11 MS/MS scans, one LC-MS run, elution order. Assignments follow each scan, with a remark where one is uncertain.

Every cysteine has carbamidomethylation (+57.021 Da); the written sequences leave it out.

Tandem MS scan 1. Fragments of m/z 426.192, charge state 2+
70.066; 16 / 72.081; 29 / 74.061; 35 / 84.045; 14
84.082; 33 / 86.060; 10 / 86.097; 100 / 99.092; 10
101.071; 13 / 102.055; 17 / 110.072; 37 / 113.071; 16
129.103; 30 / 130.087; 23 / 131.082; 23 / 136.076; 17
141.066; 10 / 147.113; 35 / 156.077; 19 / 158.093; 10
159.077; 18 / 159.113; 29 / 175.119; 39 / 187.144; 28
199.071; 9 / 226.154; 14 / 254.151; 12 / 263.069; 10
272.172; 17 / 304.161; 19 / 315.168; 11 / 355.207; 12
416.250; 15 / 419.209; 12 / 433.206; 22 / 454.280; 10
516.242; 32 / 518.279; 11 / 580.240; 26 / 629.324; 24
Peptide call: M[Oxidation]DAVM[Oxidation]PR - confident, 99%
Modifications: oxidation on M1 and oxidation on M5; Backbone bonds with an ion: 5 of 6; Species: Caenorhabditis elegans; Residues whose order the peaks leave open: M1-D2
Peak assignments: 70.066 is P immonium; 72.081 is V immonium; 158.093 is y1-NH3; 175.119 is y1; 199.071 is b2-CH4SO; 263.069 is b2; 272.172 is y2; 355.207 is y3-CH4SO; 419.209 is y3; 454.280 is y4-CH4SO; 518.279 is y4

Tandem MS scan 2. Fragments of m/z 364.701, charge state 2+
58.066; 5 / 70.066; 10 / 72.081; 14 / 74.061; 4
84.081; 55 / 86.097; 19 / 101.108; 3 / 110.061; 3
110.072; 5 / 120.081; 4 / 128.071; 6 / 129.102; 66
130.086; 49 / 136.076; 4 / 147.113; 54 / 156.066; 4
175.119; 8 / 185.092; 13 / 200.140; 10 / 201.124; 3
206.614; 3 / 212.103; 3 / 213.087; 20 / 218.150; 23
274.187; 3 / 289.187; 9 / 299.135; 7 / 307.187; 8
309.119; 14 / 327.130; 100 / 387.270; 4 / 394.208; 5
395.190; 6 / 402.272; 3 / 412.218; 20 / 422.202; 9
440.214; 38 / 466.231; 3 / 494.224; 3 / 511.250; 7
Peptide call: unassigned

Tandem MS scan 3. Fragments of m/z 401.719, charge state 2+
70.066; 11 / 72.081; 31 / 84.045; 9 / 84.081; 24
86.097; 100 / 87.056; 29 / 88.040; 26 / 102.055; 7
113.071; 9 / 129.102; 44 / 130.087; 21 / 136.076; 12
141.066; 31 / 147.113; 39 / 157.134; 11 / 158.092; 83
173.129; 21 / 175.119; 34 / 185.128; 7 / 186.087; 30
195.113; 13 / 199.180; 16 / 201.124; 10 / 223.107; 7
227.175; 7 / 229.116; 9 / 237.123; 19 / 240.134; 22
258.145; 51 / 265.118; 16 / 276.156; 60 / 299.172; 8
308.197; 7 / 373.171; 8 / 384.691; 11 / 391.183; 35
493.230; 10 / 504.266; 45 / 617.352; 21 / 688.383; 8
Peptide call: NALLDEK - confident, 98%
Modifications: none; Backbone bonds with an ion: 6 of 6; Species: Caenorhabditis elegans; Residues whose order the peaks leave open: none
Peak assignments: 84.045 is E-H2O immonium; 84.081 is K-NH3 immonium; 86.097 is L/I immonium; 87.056 is a1; 88.040 is D immonium; 102.055 is E immonium; 129.102 is y1-H2O; 130.087 is y1-NH3; 147.113 is y1; 157.134 is int(AL-CO); 158.092 is a2; 185.128 is int(AL); 186.087 is b2; 199.180 is int(LL-CO); 201.124 is int(LD-CO); 227.175 is int(LL); 229.116 is int(LD); 258.145 is y2-H2O; 276.156 is y2; 299.172 is b3; 373.171 is y3-H2O; 391.183 is y3; 504.266 is y4; 617.352 is y5; 688.383 is y6

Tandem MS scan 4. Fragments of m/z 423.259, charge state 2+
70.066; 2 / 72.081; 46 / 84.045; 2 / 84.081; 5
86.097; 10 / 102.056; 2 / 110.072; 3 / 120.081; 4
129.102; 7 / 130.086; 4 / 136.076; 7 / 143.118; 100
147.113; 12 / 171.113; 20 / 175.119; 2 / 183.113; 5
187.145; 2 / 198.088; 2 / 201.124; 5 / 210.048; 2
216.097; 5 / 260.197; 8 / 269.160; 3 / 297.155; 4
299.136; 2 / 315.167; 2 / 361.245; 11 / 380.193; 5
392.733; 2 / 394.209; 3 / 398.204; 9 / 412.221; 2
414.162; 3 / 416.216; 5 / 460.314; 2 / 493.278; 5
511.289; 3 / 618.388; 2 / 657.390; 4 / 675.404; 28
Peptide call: unassigned

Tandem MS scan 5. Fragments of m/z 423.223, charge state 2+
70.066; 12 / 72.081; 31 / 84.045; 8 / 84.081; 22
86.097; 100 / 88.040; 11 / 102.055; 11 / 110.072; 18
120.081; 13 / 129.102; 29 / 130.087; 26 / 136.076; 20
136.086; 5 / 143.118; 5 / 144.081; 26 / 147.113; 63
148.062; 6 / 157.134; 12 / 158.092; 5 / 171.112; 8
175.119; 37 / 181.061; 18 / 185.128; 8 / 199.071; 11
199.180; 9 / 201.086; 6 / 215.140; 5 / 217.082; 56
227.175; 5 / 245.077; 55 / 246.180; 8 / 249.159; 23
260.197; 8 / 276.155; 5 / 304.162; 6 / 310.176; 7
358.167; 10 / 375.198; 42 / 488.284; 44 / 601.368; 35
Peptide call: DELIAER - fairly confident, 90%
Modifications: none; Backbone bonds with an ion: 5 of 6; Species: Caenorhabditis elegans; Residues whose order the peaks leave open: D1-E2
Peak assignments: 84.045 is E-H2O immonium; 86.097 is L/I immonium; 88.040 is a1; 102.055 is E immonium; 157.134 is int(IA-CO); 158.092 is y1-NH3; 175.119 is y1; 185.128 is int(IA); 199.180 is int(LI-CO); 201.086 is int(AE); 217.082 is a2; 227.175 is int(LI); 245.077 is b2; 304.162 is y2; 375.198 is y3; 488.284 is y4; 601.368 is y5

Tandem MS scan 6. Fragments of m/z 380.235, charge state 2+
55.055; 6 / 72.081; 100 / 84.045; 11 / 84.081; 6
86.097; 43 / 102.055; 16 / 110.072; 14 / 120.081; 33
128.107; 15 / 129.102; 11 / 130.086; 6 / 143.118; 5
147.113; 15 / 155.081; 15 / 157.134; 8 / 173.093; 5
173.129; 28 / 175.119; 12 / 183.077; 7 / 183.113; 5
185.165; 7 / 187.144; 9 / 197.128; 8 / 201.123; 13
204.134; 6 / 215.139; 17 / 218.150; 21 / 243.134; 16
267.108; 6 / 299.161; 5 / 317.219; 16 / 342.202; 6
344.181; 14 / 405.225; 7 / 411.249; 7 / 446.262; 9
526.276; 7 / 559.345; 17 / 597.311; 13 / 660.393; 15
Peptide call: VTLEVAK - confident, 98%
Modifications: none; Backbone bonds with an ion: 6 of 6; Residues whose order the peaks leave open: none
Peak assignments: 72.081 is V immonium; 84.045 is E-H2O immonium; 84.081 is K-NH3 immonium; 86.097 is L/I immonium; 102.055 is E immonium; 129.102 is y1-H2O; 130.086 is y1-NH3; 147.113 is y1; 173.129 is a2; 183.113 is b2-H2O; 187.144 is int(TL-CO); 197.128 is int(TL-H2O); 201.123 is b2; 215.139 is int(TL); 218.150 is y2; 243.134 is int(LE); 317.219 is y3; 342.202 is int(LEV); 344.181 is int(TLE); 446.262 is y4; 559.345 is y5; 660.393 is y6

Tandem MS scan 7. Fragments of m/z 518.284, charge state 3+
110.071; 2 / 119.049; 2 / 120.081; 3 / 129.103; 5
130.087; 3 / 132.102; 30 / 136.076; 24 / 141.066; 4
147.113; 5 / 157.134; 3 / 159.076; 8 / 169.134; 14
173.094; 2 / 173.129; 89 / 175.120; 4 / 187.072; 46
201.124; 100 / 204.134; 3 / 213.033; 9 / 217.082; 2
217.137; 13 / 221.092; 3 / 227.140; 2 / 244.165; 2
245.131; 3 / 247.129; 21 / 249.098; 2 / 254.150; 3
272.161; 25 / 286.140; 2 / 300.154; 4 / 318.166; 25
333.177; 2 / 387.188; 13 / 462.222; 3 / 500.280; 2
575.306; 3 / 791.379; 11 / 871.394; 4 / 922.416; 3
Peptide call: not identified

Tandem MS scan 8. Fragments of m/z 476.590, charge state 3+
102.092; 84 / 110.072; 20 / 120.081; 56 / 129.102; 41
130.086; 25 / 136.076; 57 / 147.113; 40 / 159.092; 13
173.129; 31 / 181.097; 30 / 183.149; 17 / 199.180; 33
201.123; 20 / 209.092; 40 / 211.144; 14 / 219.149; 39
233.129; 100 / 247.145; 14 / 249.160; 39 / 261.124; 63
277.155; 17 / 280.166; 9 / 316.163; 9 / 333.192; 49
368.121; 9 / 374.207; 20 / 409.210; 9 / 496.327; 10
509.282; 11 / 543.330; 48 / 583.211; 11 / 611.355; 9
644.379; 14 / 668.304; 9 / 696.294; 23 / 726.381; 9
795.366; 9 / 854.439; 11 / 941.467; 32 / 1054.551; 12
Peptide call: unknown

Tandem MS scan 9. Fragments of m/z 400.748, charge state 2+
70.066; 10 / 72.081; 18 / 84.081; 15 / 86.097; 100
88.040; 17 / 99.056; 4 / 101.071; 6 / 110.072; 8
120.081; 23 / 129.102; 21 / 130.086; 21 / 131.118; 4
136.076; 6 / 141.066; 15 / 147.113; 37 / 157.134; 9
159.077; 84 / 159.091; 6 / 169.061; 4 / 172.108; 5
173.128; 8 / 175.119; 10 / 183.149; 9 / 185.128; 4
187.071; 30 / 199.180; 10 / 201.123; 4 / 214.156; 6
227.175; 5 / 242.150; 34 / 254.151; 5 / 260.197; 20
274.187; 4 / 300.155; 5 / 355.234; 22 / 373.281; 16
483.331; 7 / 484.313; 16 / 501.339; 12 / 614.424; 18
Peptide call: DAIQIIK - tentative, 50%; or DALQLLK - doubtful, 35%; or anything else - doubtful, 15%
I/L variants: identical fragment masses.
Peak assignments for the leading candidate: 84.081 is K-NH3 immonium; 86.097 is L/I immonium; 88.040 is a1; 101.071 is Q immonium; 129.102 is y1-H2O; 130.086 is y1-NH3; 147.113 is y1; 157.134 is int(AI-CO); 159.077 is a2; 169.061 is b2-H2O; 185.128 is int(AI); 187.071 is b2; 199.180 is int(II-CO); 214.156 is int(IQ-CO); 227.175 is int(II); 242.150 is int(IQ); 260.197 is y2; 300.155 is b3; 355.234 is int(IQI); 373.281 is y3; 483.331 is y4-H2O; 484.313 is y4-NH3; 501.339 is y4; 614.424 is y5

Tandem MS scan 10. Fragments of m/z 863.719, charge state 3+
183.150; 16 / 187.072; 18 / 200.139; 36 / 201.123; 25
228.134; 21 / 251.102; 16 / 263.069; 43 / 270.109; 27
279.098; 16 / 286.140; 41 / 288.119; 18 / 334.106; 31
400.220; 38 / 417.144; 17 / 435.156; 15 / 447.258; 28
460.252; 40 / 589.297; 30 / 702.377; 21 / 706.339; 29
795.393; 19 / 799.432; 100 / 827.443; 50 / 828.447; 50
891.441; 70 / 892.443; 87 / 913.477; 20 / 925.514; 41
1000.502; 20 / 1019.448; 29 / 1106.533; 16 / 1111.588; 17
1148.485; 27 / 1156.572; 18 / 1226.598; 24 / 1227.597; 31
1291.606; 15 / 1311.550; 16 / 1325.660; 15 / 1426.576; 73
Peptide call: DDFQERIDEYDYSNPLEGQQK - confident, 99%
Modifications: none; Backbone bonds with an ion: 10 of 20; Species: Caenorhabditis elegans; Residues whose order the peaks leave open: D1-D8, G18-K21
Peak assignments: 400.220 is y7++; 460.252 is y4; 589.297 is y5; 702.377 is y6; 799.432 is y7; 913.477 is y8; 1000.502 is y9; 1019.448 is b8; 1148.485 is b9; 1311.550 is b10; 1426.576 is b11

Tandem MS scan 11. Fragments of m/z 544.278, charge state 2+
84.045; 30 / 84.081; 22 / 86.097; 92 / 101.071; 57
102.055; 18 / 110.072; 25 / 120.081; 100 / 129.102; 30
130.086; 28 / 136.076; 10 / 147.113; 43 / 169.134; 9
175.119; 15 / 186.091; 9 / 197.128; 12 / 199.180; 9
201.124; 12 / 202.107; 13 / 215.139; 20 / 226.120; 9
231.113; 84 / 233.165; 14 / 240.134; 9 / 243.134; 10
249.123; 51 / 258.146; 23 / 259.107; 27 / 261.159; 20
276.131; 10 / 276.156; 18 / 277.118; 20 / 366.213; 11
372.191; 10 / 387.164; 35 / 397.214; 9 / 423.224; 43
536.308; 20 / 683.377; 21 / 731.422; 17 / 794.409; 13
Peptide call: EFQFLFEK - confident, 98%
Modifications: none; Backbone bonds with an ion: 6 of 7; Species: Caenorhabditis elegans; Residues whose order the peaks leave open: E1-F2
Peak assignments: 84.045 is E-H2O immonium; 84.081 is K-NH3 immonium; 86.097 is L/I immonium; 101.071 is Q immonium; 102.055 is a1; 120.081 is F immonium; 129.102 is y1-H2O; 130.086 is y1-NH3; 147.113 is y1; 233.165 is int(FL-CO); 249.123 is a2; 258.146 is y2-H2O; 259.107 is b2-H2O; 261.159 is int(FL); 276.156 is y2; 277.118 is b2; 387.164 is b3-H2O; 397.214 is y6-H2O++; 423.224 is y3; 536.308 is y4; 683.377 is y5; 794.409 is y6-NH3

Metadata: The study covers Caenorhabditis elegans and Homo sapiens. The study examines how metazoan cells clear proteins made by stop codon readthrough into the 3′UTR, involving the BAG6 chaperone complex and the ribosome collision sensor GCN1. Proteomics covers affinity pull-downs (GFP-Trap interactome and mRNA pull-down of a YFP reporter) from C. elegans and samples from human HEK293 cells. Protease: trypsin. Recorded with HCD fragmentation (instrument: Q Exactive HF).